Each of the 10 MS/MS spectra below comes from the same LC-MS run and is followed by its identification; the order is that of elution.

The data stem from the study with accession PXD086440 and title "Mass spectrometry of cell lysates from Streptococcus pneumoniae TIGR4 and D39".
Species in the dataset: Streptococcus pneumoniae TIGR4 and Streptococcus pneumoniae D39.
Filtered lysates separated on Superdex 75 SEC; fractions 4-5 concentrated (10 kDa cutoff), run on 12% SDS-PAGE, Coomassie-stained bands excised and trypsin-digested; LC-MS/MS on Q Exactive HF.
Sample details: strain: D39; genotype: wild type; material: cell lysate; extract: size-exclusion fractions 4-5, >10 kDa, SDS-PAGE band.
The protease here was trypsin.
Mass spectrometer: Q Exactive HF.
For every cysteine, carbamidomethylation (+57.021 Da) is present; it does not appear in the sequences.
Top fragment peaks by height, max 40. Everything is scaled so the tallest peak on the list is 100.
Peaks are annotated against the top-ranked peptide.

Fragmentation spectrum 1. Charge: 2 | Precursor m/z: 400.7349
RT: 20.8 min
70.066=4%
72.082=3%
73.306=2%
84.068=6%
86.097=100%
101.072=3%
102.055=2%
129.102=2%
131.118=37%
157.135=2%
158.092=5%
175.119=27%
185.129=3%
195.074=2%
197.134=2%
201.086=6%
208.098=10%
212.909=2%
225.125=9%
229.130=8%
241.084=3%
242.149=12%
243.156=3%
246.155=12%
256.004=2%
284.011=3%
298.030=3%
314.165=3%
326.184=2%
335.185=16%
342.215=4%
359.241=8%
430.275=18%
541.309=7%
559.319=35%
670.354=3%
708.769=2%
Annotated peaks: y1 +R = 175.12 | y2 +A = 246.16 | y3 +L = 359.24 | y4 +A = 430.28 | y5 +E = 559.32 | b2 +LQ = 242.15 | y1-17 = 158.09 | y2-17 = 229.13 | y3-17 = 342.22 | y5-18 = 541.31 | y6-17 = 670.35 | y6-18^2 = 335.19 | b2-17 = 225.13 | internal-AL-28 = 157.14 | internal-AL = 185.13 | internal-EA = 201.09 | immonium L/I = 86.10 | immonium E = 102.06
Top hit: LQEALAR (99%)

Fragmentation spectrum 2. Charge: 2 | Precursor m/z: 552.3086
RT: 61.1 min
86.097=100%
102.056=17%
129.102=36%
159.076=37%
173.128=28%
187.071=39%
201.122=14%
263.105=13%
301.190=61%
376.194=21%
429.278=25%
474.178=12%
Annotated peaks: y3 +PGK = 301.19 | y4 +K = 429.28 | b2 +DA = 187.07 | y1-18 = 129.10 | a2 = 159.08 | immonium L/I = 86.10
Top hit: DALDFIKPGK (90%)

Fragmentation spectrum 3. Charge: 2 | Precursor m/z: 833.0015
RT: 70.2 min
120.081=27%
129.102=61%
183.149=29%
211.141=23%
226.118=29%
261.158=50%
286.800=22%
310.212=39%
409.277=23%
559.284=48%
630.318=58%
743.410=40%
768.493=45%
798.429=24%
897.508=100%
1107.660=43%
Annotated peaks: y2 +NK = 261.16 | y7 = 768.49 | b7 = 798.43 | b8 +V = 897.51 | b10 +PI = 1107.66 | y1-18 = 129.10 | internal-LVP = 310.21
Top hit: KALEQDLVPIVVVNK (90%)

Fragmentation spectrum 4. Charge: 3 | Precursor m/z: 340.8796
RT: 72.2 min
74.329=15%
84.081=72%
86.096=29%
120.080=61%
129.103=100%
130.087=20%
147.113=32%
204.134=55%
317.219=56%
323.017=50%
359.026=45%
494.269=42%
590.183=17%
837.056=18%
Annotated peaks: y1 +K = 147.11 | y2 +G = 204.13 | y3 +L = 317.22 | b4 = 494.27 | y1-18 = 129.10 | y1-17 = 130.09 | immonium K-17 = 84.08 | immonium L/I = 86.10 | immonium F = 120.08
Top hit: AFKFPLLGK (99%)

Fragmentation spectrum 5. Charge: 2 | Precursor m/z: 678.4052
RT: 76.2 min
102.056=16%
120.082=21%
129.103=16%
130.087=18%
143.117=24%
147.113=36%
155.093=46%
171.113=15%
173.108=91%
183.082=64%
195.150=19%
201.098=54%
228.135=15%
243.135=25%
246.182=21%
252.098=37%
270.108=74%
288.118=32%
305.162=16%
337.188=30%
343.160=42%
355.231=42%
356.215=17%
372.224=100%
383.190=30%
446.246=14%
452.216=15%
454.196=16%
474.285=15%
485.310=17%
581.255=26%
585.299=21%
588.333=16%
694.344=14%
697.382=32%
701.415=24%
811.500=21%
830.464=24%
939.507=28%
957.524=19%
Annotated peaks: y1 +K = 147.11 | y4 +PGA = 372.22 | y5 +L = 485.31 | y8 +VQV = 811.50 | b2 +VA = 171.11 | b3 +G = 228.14 | y1-18 = 129.10 | y1-17 = 130.09 | a2 = 143.12 | immonium F = 120.08
Top hit: VAGGFLVQVLPGAK (90%)

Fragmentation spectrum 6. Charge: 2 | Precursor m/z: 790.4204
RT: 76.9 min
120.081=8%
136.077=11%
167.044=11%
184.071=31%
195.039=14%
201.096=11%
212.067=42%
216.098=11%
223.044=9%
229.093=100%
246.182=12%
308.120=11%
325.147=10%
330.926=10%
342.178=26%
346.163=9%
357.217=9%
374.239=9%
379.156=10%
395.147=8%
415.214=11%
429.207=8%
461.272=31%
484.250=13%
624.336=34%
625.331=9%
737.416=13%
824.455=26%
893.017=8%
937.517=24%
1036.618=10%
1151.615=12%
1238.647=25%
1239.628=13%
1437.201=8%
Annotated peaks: y2 +VK = 246.18 | y3 +Q = 374.24 | y4 +S = 461.27 | y5 +Y = 624.34 | y6 +I = 737.42 | y7 +S = 824.46 | y8 +L = 937.52 | y9 +V = 1036.62 | y10 +D = 1151.62 | y11 +S = 1238.65 | b2 +NN = 229.09 | b3 +I = 342.18 | b4 +S = 429.21 | y3-17 = 357.22 | b2-17 = 212.07 | b3-17 = 325.15 | a2 = 201.10 | internal-SQ = 216.10 | immonium Y = 136.08
Top hit: NNISDVLSIYSQVK (99%)

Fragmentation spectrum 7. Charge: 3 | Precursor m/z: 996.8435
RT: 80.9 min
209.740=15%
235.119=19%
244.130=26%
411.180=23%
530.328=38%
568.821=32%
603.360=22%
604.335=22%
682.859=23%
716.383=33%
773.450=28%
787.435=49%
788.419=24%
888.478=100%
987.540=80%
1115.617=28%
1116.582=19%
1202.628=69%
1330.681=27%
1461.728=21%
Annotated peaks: y4 = 530.33 | y6 +AD = 716.38 | y7 +A = 787.44 | y8 +T = 888.48 | y9 +V = 987.54 | y10 +Q = 1115.62 | y11 +S = 1202.63 | y12 +Q = 1330.68 | y13 +M = 1461.73 | b5 = 603.36 | b7 +VA = 773.45 | b12^2 = 682.86 | internal-PH = 235.12
Top hit: VLDKFVAPHEVEYMQSQVTAADELIR (90%)

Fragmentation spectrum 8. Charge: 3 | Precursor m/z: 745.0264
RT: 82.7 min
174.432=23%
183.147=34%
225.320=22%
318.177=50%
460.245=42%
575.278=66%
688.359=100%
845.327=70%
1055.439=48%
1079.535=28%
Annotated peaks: y3 +GNK = 318.18 | y5 +AA = 460.25 | y6 +D = 575.28 | y7 +L = 688.36 | y10 +DYI = 1079.54 | b8 = 845.33
Top hit: KDDEGQDGPIVDYILDAAGNK (90%)

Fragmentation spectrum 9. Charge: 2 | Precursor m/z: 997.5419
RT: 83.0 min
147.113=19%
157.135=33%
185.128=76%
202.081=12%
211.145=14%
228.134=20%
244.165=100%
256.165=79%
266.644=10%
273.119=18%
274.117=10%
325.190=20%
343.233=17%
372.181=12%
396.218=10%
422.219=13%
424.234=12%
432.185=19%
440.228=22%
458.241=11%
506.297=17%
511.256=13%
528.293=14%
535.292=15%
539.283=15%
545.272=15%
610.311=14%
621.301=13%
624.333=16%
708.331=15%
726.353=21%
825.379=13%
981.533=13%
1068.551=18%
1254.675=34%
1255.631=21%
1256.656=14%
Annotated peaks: y1 +K = 147.11 | y2 +P = 244.17 | y3 +V = 343.23 | y4 +Y = 506.30 | y9 = 981.53 | b2 +LA = 185.13 | b3 +A = 256.17 | b7-17 = 624.33 | a2 = 157.14 | internal-NS = 202.08 | internal-LN = 228.13 | internal-NSA = 273.12 | internal-WS = 274.12
Top hit: LAALNSAVWSGGTFIYVPK (90%)

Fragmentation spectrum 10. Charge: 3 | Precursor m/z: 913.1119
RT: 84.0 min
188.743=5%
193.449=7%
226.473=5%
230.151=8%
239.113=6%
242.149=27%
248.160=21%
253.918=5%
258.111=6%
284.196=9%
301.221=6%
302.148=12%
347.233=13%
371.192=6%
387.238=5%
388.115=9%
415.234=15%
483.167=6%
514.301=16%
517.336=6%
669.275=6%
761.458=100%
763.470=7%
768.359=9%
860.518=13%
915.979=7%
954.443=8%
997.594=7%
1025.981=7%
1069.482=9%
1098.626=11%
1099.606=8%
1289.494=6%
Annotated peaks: y2 +TK = 248.16 | y3 +V = 347.23 | y5 +GL = 517.34 | y7 +PF = 761.46 | y8 +V = 860.52 | y9 +H = 997.59 | y10 +T = 1098.63 | b3 +AVL = 284.20 | y2-18 = 230.15 | internal-TH = 239.11 | internal-LQ = 242.15 | internal-PFG = 302.15 | internal-LQE = 371.19 | internal-PFGL = 415.23 | internal-PFGLV = 514.30
Top hit: AVLQEM[Oxidation]GYDWSDDITHVPFGLVTK (90%)